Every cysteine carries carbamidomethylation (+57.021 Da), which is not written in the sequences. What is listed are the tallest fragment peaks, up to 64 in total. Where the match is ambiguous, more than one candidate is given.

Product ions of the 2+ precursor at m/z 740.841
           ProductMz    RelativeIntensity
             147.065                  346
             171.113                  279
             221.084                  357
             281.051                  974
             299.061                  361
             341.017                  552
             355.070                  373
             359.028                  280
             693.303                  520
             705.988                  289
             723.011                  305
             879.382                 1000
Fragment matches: 171.11 is b2, 693.30 is y7, 879.38 is y8
Candidate: IGANM[+15.9949]VWDAESSGK
Probability: 60%
Other candidates: nothing close
Neutral mass: 1479.667 Da

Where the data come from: Sample conditions: material: biological traces on historical clothing; extract: SDS-PAGE single band, trypsin digest. The peptides result from digestion with trypsin. Instrument = Orbitrap Astral.